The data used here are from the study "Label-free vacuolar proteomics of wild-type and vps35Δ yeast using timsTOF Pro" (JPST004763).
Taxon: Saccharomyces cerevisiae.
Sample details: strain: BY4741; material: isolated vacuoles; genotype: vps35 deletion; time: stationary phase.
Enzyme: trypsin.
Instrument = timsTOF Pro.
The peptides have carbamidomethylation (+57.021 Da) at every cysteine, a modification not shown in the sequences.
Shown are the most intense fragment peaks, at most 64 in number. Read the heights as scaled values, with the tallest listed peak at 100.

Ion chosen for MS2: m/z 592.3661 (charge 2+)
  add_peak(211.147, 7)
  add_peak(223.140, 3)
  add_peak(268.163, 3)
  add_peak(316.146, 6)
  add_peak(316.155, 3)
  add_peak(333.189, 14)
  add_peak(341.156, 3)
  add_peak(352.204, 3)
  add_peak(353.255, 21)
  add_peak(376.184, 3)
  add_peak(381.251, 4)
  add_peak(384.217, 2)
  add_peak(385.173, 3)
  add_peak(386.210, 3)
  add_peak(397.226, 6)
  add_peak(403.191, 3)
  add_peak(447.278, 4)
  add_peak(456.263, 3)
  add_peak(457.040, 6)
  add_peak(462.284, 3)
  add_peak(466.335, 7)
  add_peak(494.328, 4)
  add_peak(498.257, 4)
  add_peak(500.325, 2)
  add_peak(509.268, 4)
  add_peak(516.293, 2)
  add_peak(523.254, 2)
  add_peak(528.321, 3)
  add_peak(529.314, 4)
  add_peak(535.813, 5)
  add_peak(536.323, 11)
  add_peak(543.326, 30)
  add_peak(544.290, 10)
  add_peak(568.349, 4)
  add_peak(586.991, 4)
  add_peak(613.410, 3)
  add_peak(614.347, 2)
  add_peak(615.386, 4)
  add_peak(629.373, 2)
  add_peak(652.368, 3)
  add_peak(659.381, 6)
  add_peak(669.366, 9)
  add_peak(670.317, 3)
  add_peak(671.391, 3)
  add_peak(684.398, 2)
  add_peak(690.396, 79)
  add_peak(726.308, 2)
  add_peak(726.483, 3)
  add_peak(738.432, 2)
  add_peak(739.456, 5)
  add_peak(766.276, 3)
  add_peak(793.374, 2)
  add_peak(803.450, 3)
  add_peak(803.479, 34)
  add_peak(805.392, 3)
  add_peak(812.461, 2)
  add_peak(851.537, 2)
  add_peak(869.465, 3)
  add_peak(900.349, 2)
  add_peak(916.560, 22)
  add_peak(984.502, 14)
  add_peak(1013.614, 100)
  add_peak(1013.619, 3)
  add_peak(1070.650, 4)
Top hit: LGPLIFPLWK
Reliability: 99%
PTMs: none
Explained intensity: 47%
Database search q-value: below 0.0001
Observed mass: 1182.718 Da
Stretches of unproven order: P7-L8, W9-K10
Assigned peaks: y5 = 690.396 | y6 = 803.479 | y4 = 543.326 | y7 = 916.560 | a4 = 353.255 | y2 = 333.189 | int FPLW = 544.290 | a5 = 466.335 | y9 2+ = 535.813 | y9 = 1070.650 | b4 = 381.251 | b5 = 494.328 | int PLIFP = 568.349 | b3 = 268.163 | y8 = 1013.619 | b8 = 851.537